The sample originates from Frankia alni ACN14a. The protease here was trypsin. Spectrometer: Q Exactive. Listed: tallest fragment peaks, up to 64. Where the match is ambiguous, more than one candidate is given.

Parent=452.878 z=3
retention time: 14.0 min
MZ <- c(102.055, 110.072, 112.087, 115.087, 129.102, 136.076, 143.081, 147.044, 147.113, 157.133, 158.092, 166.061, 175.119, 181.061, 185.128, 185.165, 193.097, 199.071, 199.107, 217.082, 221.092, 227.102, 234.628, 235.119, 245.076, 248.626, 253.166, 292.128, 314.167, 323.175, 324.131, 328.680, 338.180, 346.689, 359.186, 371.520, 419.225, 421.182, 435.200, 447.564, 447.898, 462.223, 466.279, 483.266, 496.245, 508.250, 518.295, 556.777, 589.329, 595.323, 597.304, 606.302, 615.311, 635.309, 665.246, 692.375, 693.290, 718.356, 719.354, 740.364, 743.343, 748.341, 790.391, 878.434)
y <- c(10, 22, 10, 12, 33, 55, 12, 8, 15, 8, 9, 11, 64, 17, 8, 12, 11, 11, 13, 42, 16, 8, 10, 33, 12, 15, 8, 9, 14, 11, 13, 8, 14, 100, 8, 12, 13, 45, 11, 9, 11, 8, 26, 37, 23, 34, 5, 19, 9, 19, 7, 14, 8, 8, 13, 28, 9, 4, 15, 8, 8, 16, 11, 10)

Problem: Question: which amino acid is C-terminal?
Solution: R, arginine.

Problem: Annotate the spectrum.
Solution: 102.055 is imm(E) | 110.072 is imm(H) | 112.087 is imm(R-NH3) | 136.076 is imm(Y) | 158.092 is y1-NH3 | 175.119 is y1 | 199.107 is int. EP-CO | 217.082 is a2 | 227.102 is int. EP | 235.119 is int. PH | 245.076 is b2 | 324.131 is b6-H2O 2+ | 338.180 is y2 | 346.689 is y5 2+ | 371.520 is y9 3+ | 421.182 is int. PHAD | 435.200 is int. EPHA | 466.279 is y3 | 508.250 is y8 2+ | 556.777 is y9 2+ | 595.323 is y4 | 665.246 is b6 | 692.375 is y5 | 878.434 is y7

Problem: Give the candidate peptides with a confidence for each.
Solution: DEPHADPEKYR [99%]